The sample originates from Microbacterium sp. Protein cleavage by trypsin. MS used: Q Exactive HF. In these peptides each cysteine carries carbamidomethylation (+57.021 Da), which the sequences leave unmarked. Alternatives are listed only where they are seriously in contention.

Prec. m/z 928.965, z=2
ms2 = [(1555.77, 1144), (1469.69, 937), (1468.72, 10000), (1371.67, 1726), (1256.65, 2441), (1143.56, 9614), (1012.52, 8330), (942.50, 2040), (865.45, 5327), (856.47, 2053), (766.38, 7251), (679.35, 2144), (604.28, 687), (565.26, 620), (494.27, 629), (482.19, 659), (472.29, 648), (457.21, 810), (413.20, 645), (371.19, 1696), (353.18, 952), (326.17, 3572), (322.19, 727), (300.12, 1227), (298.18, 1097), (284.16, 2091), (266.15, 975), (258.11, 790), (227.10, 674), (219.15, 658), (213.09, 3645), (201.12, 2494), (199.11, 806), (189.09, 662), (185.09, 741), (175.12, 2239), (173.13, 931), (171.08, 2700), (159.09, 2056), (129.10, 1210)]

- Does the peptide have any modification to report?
  None to report.

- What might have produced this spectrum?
  LSTSPDIMFVSGQTAFR
Probability correct: 99%
Alternatives: none

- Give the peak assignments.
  {"internal ST-H2O": 171.08, "a2": 173.13, "y1": 175.12, "internal SP": 185.09, "internal ST": 189.09, "b2": 201.12, "internal PD": 213.09, "b3-H2O": 284.16, "internal SPD": 300.12, "y2": 322.19, "internal PDI": 326.17, "b4-H2O": 371.19, "internal SPDI": 413.20, "internal PDIM": 457.21, "y4": 494.27, "internal PDIMF": 604.28, "y6": 679.35, "y7": 766.38, "y8": 865.45, "y9": 1012.52, "y10": 1143.56, "y11": 1256.65, "y12": 1371.67, "y13": 1468.72, "y14": 1555.77}

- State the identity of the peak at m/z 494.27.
  The ion y4 gives the peak at m/z 494.27; it corresponds to the last 4 residues (TAFR), charge 1+.